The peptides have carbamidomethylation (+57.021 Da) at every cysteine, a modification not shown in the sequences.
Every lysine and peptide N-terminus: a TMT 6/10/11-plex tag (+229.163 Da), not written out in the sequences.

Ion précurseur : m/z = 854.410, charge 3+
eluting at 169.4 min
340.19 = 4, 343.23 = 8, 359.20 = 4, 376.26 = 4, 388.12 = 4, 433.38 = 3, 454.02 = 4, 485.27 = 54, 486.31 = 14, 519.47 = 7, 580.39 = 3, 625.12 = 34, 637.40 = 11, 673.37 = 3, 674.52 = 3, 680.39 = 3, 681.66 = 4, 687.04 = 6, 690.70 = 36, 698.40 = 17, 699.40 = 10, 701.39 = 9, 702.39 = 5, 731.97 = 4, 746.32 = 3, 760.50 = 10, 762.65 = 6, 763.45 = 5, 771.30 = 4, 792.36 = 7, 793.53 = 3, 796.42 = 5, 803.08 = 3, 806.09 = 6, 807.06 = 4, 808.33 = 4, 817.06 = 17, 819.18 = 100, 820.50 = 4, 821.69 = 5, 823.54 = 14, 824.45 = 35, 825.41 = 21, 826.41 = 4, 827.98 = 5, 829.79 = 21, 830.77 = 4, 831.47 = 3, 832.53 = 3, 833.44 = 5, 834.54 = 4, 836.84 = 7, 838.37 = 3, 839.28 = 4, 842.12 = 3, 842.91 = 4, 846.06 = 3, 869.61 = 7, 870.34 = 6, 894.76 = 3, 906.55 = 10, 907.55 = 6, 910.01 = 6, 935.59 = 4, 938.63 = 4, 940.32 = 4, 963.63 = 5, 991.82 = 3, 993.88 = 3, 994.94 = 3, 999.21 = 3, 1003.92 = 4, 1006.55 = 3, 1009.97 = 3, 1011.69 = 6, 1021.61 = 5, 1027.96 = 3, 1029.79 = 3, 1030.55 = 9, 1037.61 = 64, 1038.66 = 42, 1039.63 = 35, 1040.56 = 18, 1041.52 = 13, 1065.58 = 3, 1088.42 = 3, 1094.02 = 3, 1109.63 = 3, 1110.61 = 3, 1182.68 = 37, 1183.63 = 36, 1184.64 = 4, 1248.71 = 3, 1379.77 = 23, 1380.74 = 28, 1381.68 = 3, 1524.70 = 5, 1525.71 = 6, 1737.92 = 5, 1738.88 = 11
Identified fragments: b(1) = 343.23 | y(6) = 485.27 | y(6) isotope = 486.31 | b(11)++ = 625.12 | b(12)++ = 690.70 | y(11) = 824.45 | y(11) isotope = 825.41 | b(6)-H2O = 831.47 | b(16)++ = 869.61 | b(7) = 906.55 | b(7) isotope = 907.55 | b(8) = 1037.61 | b(8) isotope = 1038.66 | y(15) = 1182.68 | b(11) = 1248.71 | b(12) = 1379.77 | y(19) = 1524.70 | b(16) = 1737.92
Top candidate: LYQSAGGMPGGMPGGFPGGGAPPSGGA
Reliability: 90%
Formula: C109[13C]4H170N29[15N]O34S2
Calculated monoisotopic mass: 2560.2042 Da
Bonds covered: 7 of 26
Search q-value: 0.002
Protein match: Heat shock cognate 71 kDa protein (HSPA8, P11142)
Organism: Homo sapiens
Measured neutral mass: 2560.208 Da
Order not shown by the fragments: Y2-G7, P9-G11, P13-F16, P17-A21, P22-A27

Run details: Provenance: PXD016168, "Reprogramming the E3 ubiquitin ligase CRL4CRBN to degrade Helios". organism=Homo sapiens. Sample conditions: run type: fraction series; strain: Jurkat; material: cells; health: T-cell acute lymphoblastic leukemia cell line; time: 4 hours; tmt channels: vehicle (DMSO) x3, ALV1 1 µM, ALV2 1 µM; fraction: 12. Proteins were digested with trypsin. MS instrument: Orbitrap Fusion Lumos | fragmentation: CID. Expect fragment mass errors of up to 0.5 m/z.